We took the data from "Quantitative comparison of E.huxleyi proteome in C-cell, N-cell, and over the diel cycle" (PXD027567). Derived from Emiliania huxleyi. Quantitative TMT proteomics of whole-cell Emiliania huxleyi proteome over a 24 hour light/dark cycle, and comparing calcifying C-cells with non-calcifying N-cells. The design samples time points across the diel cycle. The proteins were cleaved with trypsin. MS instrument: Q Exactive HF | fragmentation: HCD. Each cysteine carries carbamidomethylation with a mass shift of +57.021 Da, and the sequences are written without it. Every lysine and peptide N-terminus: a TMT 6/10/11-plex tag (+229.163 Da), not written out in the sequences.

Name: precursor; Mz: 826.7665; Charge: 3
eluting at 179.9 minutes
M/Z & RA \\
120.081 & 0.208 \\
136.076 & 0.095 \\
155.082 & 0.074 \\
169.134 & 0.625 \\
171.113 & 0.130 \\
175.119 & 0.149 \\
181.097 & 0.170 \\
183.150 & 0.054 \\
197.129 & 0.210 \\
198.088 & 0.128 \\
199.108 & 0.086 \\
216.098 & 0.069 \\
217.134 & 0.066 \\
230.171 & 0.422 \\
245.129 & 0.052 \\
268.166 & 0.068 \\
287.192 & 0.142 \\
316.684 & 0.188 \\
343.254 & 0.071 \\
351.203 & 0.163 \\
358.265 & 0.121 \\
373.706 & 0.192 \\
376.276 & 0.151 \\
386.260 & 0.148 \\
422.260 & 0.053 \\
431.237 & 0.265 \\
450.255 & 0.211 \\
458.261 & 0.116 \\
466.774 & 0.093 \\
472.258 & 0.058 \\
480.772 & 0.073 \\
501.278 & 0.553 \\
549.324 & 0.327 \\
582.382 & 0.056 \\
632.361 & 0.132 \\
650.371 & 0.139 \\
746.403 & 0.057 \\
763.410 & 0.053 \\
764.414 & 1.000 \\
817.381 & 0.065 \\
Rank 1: GYVTNPVATAFPTISNDPTGAR
Probability: 0.90
Precursor error: +0.9 ppm
Bond coverage: 8 of 21
Order taken from the database: P6-I14, S15-D17, P18-A21
Peak annotations: 764.414: b5, 169.134: internal PV-CO, 501.278: y5, 230.171: tag ion, 549.324: b3, 450.255: b2, 197.129: internal PV, 120.081: immonium F, 181.097: internal PT-H2O, 175.119: y1, 287.192: b1, 650.371: b4, 632.361: b4-H2O, 171.113: internal VA, 198.088: internal TN-H2O, 136.076: immonium Y, 199.108: internal PT, 216.098: internal TN, 268.166: internal PVA, 217.134: internal FP-CO, 817.381: y8, 746.403: b5-H2O, 422.260: a2, 245.129: internal FP